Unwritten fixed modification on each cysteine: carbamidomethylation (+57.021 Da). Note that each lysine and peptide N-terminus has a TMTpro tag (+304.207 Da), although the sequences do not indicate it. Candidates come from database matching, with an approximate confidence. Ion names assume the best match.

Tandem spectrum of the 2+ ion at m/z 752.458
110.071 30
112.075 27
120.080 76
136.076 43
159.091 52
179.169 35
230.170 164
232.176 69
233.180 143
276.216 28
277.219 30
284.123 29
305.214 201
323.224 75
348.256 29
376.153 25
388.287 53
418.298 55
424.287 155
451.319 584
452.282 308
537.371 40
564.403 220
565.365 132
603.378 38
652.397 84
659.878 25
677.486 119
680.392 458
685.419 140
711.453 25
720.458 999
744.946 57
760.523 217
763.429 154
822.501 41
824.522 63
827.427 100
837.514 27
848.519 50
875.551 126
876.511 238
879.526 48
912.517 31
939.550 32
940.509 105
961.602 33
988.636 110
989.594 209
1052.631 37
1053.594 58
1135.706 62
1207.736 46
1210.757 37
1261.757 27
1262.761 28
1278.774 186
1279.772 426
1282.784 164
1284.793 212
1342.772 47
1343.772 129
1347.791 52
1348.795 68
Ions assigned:
120.08,imm(F)
305.21,tag ion
376.15,internal LDM(ox)
424.29,a1
451.32,y1
452.28,b1
537.37,a2
564.40,y2
565.37,b2
652.40,a3
677.49,y3
680.39,b3
720.46,parent-CH4SO^2
760.52,y4-CH4SO
763.43,b4-CH4SO
824.52,y4
827.43,b4
875.55,y5-CH4SO
876.51,b5-CH4SO
912.52,a5
939.55,y5
940.51,b5
988.64,y6-CH4SO
989.59,b6-CH4SO
1052.63,y6
1053.59,b6
Sequence: FLDM(ox)LIK
Posterior probability: 99%
Mods: oxidation on M4
Formula: C58[13C]14H120N10[15N]4O17S
Monoisotopic mass: 1502.9028 Da
Backbone bonds with an ion: 6 of 6
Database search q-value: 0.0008
Observed mass: 1502.901 Da

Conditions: Derived from Homo sapiens. Proteins were subjected to digestion with trypsin. MS2 spectra: HCD, acquired on Orbitrap Exploris 480.